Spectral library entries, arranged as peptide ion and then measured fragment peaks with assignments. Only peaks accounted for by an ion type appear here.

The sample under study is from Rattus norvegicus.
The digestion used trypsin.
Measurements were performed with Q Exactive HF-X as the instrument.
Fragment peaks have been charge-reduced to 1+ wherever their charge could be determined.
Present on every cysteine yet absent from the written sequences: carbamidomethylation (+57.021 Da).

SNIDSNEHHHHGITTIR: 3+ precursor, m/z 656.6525
110.0716 | 34 (immonium H)
174.0869 | 9 (a2)
175.1193 | 20 (y1)
185.0558 | 14 (b2-NH3)
202.0822 | 100 (b2)
247.1330 | 4 (internal-HH-CO)
275.1259 | 16 (internal-HH)
315.1671 | 5 (b3)
467.7700 | 6 (y8++)
490.3018 | 11 (y4)
603.3776 | 4 (y5)
604.8253 | 10 (y10++)
660.4050 | 50 (y6)
726.3718 | 7 (y12++)
797.4650 | 64 (y7)
818.3954 | 4 (y14-H2O++)
875.4394 | 4 (y15-NH3++)
934.5245 | 51 (y8)
1071.5858 | 29 (y9)
1337.6975 | 7 (y11)
1520.7498 | 10 (y13-H2O)
1538.7509 | 31 (y13)
1636.7546 | 9 (y14-NH3)
1653.7834 | 49 (y14)
1766.8732 | 20 (y15)
Probability: 99%

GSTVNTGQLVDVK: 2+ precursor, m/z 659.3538
101.0715 | 32 (immonium Q)
129.1023 | 53 (y1-H2O)
130.0858 | 33 (y1-NH3)
147.1128 | 76 (y1)
173.1293 | 45 (internal-TV-CO)
201.1235 | 17 (internal-TV)
228.0976 | 100 (b3-H2O)
246.1100 | 19 (b3)
246.1825 | 54 (y2)
299.1711 | 28 (internal-GQL)
327.1657 | 21 (b4-H2O)
361.2091 | 39 (y3)
460.2805 | 26 (y4)
573.3648 | 18 (y5)
758.4447 | 39 (y7)
859.4862 | 33 (y8)
956.5088 | 20 (y9-NH3)
973.5312 | 73 (y9)
Probability: 99%

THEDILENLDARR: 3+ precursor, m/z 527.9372
102.0556 | 14 (immonium E)
110.0718 | 76 (immonium H)
175.1194 | 48 (y1)
201.1234 | 19 (internal-DI-CO)
201.6322 | 40 (y3++)
211.1167 | 16 (a2)
229.1182 | 17 (internal-DI)
239.1136 | 73 (b2)
245.0768 | 22 (internal-ED)
358.1598 | 15 (internal-EDI)
402.2586 | 23 (y3)
494.2588 | 30 (y12+++)
550.3146 | 29 (y9++)
744.4156 | 24 (y6)
1214.6520 | 52 (y10)
1325.6812 | 24 (y11-H2O)
1343.6904 | 100 (y11)
Probability: 99%